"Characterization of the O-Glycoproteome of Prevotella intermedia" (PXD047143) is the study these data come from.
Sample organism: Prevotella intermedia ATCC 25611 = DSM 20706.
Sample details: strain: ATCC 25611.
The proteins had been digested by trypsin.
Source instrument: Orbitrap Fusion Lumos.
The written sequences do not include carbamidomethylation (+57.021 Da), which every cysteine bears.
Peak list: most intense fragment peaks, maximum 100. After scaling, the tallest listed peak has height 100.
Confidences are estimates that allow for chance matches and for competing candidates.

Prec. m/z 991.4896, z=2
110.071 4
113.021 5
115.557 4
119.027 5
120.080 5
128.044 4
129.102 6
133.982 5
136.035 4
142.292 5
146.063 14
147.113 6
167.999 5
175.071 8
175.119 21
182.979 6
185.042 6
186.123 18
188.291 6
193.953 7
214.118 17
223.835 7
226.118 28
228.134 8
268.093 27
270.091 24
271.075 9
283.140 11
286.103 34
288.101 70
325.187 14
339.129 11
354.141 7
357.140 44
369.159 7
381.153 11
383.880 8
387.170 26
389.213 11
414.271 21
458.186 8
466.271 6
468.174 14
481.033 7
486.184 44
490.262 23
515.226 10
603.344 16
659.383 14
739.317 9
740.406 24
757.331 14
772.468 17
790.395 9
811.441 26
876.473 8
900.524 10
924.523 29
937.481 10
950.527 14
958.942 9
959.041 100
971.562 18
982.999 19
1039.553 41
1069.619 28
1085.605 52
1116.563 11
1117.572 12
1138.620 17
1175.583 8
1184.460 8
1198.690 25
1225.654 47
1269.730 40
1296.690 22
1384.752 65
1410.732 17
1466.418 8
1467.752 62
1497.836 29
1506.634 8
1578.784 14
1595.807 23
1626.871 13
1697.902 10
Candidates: {"(+26.02)-M(+15.99)NVQGNASVDLAHLTVDR": 0.65, "something else": 0.35}
Fragment ions:
  110.071 imm H
  146.063 a1
  175.119 y1
  270.091 b2-H2O
  271.075 b2-NH3
  288.101 b2
  369.159 b3-H2O
  387.170 b3
  389.213 y3
  490.262 y4
  515.226 b4
  603.344 y5
  739.317 b7-H2O
  740.406 y6
  757.331 b7
  811.441 y7
  924.523 y8
  1039.553 y9
  1138.620 y10
  1225.654 y11
  1296.690 y12
  1410.732 y13
  1467.752 y14
  1578.784 y15-NH3
  1595.807 y15